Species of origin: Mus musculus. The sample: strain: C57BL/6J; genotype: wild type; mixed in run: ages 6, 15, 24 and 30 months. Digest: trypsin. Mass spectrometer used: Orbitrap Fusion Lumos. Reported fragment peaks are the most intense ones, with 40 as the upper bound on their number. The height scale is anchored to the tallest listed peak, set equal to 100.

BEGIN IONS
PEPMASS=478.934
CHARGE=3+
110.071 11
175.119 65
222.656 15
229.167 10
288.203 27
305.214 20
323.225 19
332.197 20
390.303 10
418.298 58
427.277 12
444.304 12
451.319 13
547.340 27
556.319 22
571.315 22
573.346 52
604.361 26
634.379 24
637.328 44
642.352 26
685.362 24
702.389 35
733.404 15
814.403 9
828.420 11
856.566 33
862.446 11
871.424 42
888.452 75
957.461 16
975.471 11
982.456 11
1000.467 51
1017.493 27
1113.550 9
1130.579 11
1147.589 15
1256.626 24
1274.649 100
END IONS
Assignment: (tmtpro)-LEGEEERLR
Match confidence: 60%
Other candidates: (tmtpro)-LEEGEERLR, 15%
The order of two neighbouring residues is in doubt.
Neutral mass: 1433.780 Da
Ions assigned, taking the likeliest candidate:
888.45 y7
175.12 y1
418.30 b1
573.35 y4
1000.47 y8-NH3
871.42 y7-NH3
702.39 y5
547.34 b2
1017.49 y8
288.20 y2
604.36 b3
685.36 y5-NH3
556.32 y4-NH3
305.21 whole tag
222.66 y3^2
733.40 b4
1147.59 b7
444.30 y3
427.28 y3-NH3
862.45 b5
390.30 a1
814.40 y6-NH3